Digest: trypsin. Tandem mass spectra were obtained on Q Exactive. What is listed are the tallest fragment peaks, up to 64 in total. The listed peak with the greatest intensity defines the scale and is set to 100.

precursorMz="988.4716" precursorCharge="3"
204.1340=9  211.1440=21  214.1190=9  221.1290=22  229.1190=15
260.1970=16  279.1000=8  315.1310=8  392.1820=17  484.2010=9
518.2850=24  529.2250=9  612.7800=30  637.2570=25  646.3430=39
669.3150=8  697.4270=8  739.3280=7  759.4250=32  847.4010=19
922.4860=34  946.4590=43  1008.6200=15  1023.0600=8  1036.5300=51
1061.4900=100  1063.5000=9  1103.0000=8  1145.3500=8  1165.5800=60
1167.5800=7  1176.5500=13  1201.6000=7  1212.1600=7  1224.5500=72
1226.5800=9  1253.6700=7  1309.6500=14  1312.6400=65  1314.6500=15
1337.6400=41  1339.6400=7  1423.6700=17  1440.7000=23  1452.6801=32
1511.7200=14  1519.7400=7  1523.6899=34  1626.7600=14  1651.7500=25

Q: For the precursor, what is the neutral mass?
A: In daltons, 2962.393, from (m/z − 1.00728) × 3.

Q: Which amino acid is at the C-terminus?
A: Lysine, written K.

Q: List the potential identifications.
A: DDSYRPIVDYIDAQFENYLQEELK
How sure: secure

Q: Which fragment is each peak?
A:
1061.4900 → b9
1224.5500 → b10
1312.6400 → y10
1165.5800 → y9
1036.5300 → y8
946.4590 → b8
1337.6400 → b11
646.3430 → y5
922.4860 → y7
1523.6899 → b13
759.4250 → y6
1452.6801 → b12
612.7800 → b10 2+
637.2570 → b5
1651.7500 → b14
518.2850 → y4
1440.7000 → y11
211.1440 → int. PI
847.4010 → b7
392.1820 → int. DYI
1423.6700 → y11-NH3
260.1970 → y2
229.1190 → int. ID
1314.6500 → y21-H2O 2+
1309.6500 → a11
1511.7200 → y12
1626.7600 → y13
279.1000 → int. DY
315.1310 → int. DAQ
669.3150 → b11 2+
1103.0000 → b18 2+

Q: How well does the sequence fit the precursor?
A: The expected m/z is 988.4697, making the error +1.9 ppm.

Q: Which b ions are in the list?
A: b5, b7, b8, b9, b10, b11, b12, b13, b14 and b18.